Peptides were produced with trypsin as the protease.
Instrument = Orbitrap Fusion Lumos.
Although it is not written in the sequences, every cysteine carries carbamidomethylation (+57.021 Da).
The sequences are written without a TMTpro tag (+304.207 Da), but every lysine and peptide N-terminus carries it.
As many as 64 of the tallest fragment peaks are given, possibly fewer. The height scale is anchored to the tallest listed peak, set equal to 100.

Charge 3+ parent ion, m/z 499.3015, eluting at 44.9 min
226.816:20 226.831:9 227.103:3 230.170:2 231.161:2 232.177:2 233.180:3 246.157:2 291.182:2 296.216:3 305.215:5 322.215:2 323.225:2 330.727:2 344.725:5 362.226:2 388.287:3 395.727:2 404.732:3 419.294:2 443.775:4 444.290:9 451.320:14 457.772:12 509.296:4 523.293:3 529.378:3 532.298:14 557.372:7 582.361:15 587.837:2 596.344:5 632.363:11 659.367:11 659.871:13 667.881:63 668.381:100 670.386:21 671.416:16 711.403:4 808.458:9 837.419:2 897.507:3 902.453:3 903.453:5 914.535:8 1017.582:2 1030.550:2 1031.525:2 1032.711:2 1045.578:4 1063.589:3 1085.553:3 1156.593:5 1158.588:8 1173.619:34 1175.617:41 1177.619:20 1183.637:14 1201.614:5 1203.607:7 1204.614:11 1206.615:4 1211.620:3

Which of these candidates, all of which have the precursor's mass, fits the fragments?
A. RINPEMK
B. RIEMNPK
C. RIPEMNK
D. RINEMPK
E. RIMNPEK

Answer: A, RINPEMK.

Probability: 99%
Ion assignments: b1^2 = 231.161, intact tag = 305.215, b3^2 = 344.725, y4-H2O^2 = 395.727, y4^2 = 404.732, y1 = 451.320, b5^2 = 457.772, b6^2 = 523.293, b2-NH3 = 557.372, y2 = 582.361, b3-NH3 = 671.416, y3 = 711.403, y4 = 808.458, b5-NH3 = 897.507, b5 = 914.535, a6 = 1017.582, b6 = 1045.578